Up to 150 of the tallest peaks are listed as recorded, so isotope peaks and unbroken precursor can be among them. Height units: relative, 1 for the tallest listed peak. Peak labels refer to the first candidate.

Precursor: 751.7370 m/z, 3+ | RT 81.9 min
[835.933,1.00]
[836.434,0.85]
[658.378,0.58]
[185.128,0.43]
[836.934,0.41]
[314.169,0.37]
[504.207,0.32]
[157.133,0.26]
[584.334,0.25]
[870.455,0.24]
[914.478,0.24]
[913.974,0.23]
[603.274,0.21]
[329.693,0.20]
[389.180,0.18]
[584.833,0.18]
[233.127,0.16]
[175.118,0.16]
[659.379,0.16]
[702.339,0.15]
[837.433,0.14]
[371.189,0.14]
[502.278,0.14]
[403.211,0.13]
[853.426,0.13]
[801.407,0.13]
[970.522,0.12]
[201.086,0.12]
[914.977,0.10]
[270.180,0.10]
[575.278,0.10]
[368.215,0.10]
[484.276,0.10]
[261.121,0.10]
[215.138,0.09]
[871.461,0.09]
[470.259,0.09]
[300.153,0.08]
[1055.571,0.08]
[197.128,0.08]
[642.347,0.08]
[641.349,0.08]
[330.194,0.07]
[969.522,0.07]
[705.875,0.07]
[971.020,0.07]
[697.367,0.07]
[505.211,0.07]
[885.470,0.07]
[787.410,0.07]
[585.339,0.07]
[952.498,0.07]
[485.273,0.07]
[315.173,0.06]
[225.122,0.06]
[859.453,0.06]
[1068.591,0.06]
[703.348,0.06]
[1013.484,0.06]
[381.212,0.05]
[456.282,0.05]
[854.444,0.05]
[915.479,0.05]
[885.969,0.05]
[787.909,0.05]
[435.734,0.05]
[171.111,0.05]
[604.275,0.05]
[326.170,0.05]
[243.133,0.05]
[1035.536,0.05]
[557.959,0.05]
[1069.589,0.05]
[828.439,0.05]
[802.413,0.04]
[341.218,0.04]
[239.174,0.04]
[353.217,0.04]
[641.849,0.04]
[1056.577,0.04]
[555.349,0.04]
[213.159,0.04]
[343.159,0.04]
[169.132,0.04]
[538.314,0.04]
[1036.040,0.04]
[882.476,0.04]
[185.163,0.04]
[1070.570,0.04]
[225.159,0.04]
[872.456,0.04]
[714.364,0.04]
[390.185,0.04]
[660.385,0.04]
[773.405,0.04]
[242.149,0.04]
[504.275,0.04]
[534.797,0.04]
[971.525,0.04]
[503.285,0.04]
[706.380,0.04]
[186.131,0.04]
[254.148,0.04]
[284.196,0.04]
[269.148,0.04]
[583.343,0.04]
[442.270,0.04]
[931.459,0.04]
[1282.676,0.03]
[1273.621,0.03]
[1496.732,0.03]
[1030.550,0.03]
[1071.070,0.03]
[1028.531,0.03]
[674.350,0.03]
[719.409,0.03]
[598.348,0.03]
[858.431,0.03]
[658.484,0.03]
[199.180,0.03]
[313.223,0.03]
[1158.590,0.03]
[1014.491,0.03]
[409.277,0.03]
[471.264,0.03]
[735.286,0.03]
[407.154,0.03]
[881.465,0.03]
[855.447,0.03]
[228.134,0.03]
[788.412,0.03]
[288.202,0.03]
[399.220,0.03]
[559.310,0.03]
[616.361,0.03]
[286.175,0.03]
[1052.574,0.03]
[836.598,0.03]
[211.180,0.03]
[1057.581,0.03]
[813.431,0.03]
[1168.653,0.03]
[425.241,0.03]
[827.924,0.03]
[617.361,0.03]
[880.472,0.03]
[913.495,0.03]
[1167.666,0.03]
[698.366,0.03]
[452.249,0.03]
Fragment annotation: a2 at 157.133, int(VP-CO) at 169.132, int(LG) at 171.111, y1 at 175.118, b2 at 185.128, b2 isotope at 186.131, int(VP) at 197.128, int(AE) at 201.086, int(EL-CO) at 215.138, int(EL-H2O) at 225.122, int(PY-CO) at 233.127, int(EL) at 243.133, int(GVP) at 254.148, int(PY) at 261.121, int(LGV) at 270.180, a3 at 286.175, int(ELG) at 300.153, b3 at 314.169, b3 isotope at 315.173, y5^2+ at 329.693, y5^2+ isotope at 330.194, int(QDV) at 343.159, int(AELG) at 371.189, int(PYQ) at 389.180, int(PYQ) isotope at 390.185, int(ELGV) at 399.220, y3 at 403.211, int(YQD) at 407.154, y7^2+ at 435.734, a5 at 456.282, b5 at 484.276, y8^2+ at 485.273, int(PYQD) at 504.207, int(PYQD) isotope at 505.211, y9^2+ at 534.797, a6 at 555.349, y4 at 559.310, b6 at 583.343, y10^2+ at 584.334, y10^2+ isotope at 584.833, y10^2+ 2nd isotope at 585.339, int(PYQDV) at 603.274, int(PYQDV) isotope at 604.275, y5-NH3 at 641.349, y5 at 658.378, y5 isotope at 659.379, y5 2nd isotope at 660.385, y12-NH3^2+ at 697.367, int(PYQDVV) at 702.339, int(PYQDVV) isotope at 703.348, y12^2+ at 705.875, y12^2+ isotope at 706.380, y6 at 773.405, y13^2+ at 787.410, y13^2+ isotope at 787.909, y13^2+ 2nd isotope at 788.412, y14^2+ at 835.933, y14^2+ isotope at 836.434, y14^2+ 2nd isotope at 836.934, y14^2+ 3rd isotope at 837.433, y7-NH3 at 853.426, y7 at 870.455, y7 isotope at 871.461, y15^2+ at 885.470, y15^2+ isotope at 885.969, y16^2+ at 913.974, y16^2+ isotope at 914.478, y16^2+ 2nd isotope at 914.977, y16^2+ 3rd isotope at 915.479, y8-NH3 at 952.498, y8 at 969.522, y17^2+ at 970.522, y17^2+ isotope at 971.020, y17^2+ 2nd isotope at 971.525, y9 at 1068.591, y9 isotope at 1069.589, y19^2+ at 1070.570, y19^2+ isotope at 1071.070, y10 at 1167.666, y11 at 1282.676
Likeliest peptide: LAELGVPYQDVVVPDVRPMR, 0.99
PTMs: none; Chemical formula: C101H165N27O29S; Calculated monoisotopic mass: 2252.1987 Da; Mass error: -4.2 ppm; Explained intensity: 78%; Backbone bonds with an ion: 18 of 19; From protein: Putative Glutaredoxin (NITMOv2_4078, A0A0K2GIN2); Neutral mass: 2252.189 Da; Residues whose order the peaks leave open: P18-M19

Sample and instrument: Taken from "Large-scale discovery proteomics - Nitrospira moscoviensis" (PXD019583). The sample was sourced from Nitrospira moscoviensis. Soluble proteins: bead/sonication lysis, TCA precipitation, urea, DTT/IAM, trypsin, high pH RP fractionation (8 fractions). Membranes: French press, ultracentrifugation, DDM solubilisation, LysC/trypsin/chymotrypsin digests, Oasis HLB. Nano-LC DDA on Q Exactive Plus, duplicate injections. Experimental condition: run type: fraction series; strain: M-1; genome: NZ_CP011801.1; material: cells; medium: NOB mineral salts medium with nitrite; setting: membrane bioreactor, steady state; extract: soluble protein fraction, high pH reversed-phase fractionated; fraction: high pH fraction 6. Digestion protease: trypsin.